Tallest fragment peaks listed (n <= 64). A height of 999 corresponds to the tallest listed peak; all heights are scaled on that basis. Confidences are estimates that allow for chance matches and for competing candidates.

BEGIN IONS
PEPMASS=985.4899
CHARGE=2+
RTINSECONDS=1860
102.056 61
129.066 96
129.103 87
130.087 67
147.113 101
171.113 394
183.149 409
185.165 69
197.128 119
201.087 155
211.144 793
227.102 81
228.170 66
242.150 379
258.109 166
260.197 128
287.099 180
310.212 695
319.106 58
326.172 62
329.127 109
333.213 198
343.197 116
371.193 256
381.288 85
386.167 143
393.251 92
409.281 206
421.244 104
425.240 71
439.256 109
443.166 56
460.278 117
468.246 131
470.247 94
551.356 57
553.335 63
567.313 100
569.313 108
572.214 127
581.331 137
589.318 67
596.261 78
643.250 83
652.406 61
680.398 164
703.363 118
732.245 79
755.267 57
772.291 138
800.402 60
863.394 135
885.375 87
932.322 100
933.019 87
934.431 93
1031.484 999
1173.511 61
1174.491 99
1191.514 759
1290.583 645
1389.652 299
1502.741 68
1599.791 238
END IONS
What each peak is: 147.113 = y1 +K | 260.197 = y2 +L | 460.278 = y4 +AE | 589.318 = y5 +E | 703.363 = y6 +N | 863.394 = y7 +C[+57.0215] | 934.431 = y8 +A | 1031.484 = y9 +P | 1191.514 = y10 +C[+57.0215] | 596.261 = y10²⁺ | 1290.583 = y11 +V | 1389.652 = y12 +V | 1502.741 = y13 +L | 1599.791 = y14 +P | 800.402 = y14²⁺ | 171.113 = b2 +LG | 242.150 = b3 +A | 371.193 = b4 +E | 468.246 = b5 +P | 581.331 = b6 +L | 680.398 = b7 +V | 129.103 = y1-H2O | 130.087 = y1-NH3 | 1173.511 = y10-H2O | 1174.491 = y10-NH3 | 343.197 = a4 | 553.335 = a6 | 652.406 = a7 | 129.066 = internal-GA | 183.149 = internal-PL-CO | 201.087 = internal-AE | 211.144 = internal-PL | 227.102 = internal-EP | 258.109 = internal-GAE | 310.212 = internal-PLV | 329.127 = internal-C[+57.0215]PA | 409.281 = internal-PLVV | 439.256 = internal-EPLV | 569.313 = internal-PLVVC[+57.0215] | 572.214 = internal-PAC[+57.0215]NE | 643.250 = internal-PAC[+57.0215]NEA | 102.056 = imm(E)
Rank 1: LGAEPLVVC[+57.0215]PAC[+57.0215]NEAELK
Posterior probability: 0.99
Theoretical neutral mass: 1968.9649 Da; Mass error: +0.2 ppm; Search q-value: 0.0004; Order not fixed by the main ion series: L1-G2, A15-E16

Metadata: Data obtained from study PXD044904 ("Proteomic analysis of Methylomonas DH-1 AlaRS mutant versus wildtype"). Sampled organism(s): Methylomonas sp. Sample conditions: strain: DH-1; material: cells; medium: nitrate mineral salts medium with 20% methane. Enzyme: trypsin. Precursors were fragmented using HCD; instrument: Q Exactive Plus.